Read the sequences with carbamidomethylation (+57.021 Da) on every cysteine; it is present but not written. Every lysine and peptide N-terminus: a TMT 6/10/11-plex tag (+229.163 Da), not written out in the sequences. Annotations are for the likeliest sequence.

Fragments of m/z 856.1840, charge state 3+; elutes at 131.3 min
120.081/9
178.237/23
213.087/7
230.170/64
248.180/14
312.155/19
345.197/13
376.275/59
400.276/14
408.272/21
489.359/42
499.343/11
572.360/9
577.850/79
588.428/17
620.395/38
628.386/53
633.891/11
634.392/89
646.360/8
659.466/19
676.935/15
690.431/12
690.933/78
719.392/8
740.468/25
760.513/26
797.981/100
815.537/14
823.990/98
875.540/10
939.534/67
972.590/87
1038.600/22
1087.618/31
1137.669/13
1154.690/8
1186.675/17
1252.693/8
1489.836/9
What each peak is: 376.275: y1, 489.359: y2, 588.428: y3, 659.466: y4, 760.513: y5, 875.540: y6, 972.590: y7, 1087.618: y8, 345.197: b1, 815.537: b3, 408.272: b3++, 1154.690: b6, 577.850: b6++, 634.392: b7++, 690.933: b8++, 740.468: b9++, 797.981: b10++, 1137.669: b6-NH3, 213.087: int DP, 312.155: int VDP, 230.170: whole tag
Match: DIKPQNLLVDPDTAVLK - confident, 99%
Monoisotopic mass: 2565.5350 Da; Explained intensity: 65%; Bond coverage: 13 of 16; Organism: Felis catus; Observed mass: 2565.530 Da; Order not fixed by the main ion series: I2-K3, P4-N6

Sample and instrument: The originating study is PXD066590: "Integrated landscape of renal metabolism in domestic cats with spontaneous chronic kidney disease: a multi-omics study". Sample from Felis catus. Sample conditions: material: kidney cortex. Protease: trypsin. Spectrometer: Orbitrap Fusion Lumos.